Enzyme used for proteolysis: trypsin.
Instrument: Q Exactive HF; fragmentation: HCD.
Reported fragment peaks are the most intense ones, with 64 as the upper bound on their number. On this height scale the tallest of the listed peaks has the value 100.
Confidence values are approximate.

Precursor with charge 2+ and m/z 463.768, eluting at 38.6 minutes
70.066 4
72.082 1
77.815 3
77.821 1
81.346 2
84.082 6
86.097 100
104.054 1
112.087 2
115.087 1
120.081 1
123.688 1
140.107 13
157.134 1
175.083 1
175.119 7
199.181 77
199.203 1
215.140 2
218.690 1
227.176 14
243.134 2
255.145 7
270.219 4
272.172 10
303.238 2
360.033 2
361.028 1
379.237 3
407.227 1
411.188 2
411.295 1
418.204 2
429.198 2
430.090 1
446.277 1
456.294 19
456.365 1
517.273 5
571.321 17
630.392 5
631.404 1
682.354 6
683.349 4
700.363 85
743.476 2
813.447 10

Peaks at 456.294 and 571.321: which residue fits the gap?
Gap: 115.027 | Match: aspartate (D) | Residue mass: 115.027

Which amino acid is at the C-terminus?
Arginine, i.e. R.

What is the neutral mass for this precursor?
The calculation (m/z − 1.00728) × 2 returns 925.521 Da.

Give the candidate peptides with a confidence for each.
LIEDK[+56.0262]PR
Chance of being right: 90%

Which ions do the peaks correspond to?
mz,ion
86.097,Imm-L/I
700.363,y5
199.181,a2
456.294,y3
571.321,y4
227.176,b2
272.172,y2
813.447,y6
175.119,y1
255.145,y2-NH3
682.354,y5-H2O
70.066,Imm-P
215.140,int. IE-CO
411.188,int. EDK[+56.0262]-H2O
112.087,Imm-R-NH3
429.198,int. EDK[+56.0262]
243.134,int. IE
407.227,y6^2

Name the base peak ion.
mz=86.097; ion=Imm-L/I; description=the immonium ion of leucine or isoleucine